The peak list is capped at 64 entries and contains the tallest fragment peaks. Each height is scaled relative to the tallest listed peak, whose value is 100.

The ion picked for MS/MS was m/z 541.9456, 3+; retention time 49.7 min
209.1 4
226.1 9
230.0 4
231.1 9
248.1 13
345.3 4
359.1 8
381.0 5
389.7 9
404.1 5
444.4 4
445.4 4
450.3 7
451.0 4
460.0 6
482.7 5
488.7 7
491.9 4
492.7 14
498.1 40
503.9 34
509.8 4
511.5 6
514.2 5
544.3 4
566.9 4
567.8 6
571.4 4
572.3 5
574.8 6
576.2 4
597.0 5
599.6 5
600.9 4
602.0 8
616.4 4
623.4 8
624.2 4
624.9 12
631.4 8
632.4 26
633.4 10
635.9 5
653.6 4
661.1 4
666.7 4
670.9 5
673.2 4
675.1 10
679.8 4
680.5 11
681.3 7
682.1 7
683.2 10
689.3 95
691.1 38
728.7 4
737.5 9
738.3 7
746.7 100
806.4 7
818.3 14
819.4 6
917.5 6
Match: DKDGKYVSKELIDN
Est. probability: 99%
Monoisotopic mass: 1622.8152 Da | Precursor mass error: -0.1 ppm | Share of listed intensity explained: 61% | Protein match: Phosphoglycerate mutase (gpm1, P36623) | Protein positions: 198-211 | Organism: Schizosaccharomyces pombe | Measured neutral mass: 1622.815 Da
Labelled peaks:
226.1	b2-H2O
230.0	y2-H2O
231.1	y2-NH3
248.1	y2
359.1	b3
498.1	b13+++
503.9	y13+++
544.3	b5
623.4	b11-H2O++
632.4	b11++
689.3	b12++ or b6-H2O
691.1	y12++
737.5	b13-H2O++
746.7	b13++
806.4	b7
818.3	y7
819.4	y7 13C
917.5	y8

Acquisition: The sample is from Schizosaccharomyces pombe OY26. The sample: strain: oy26; material: whole cell lysate; extract: in-gel digest with AspN. Proteolytic enzyme: Asp-N. Mass spectrometer LTQ Orbitrap Elite, fragmentation CID. The fragment scans are low resolution (about ±0.5 m/z).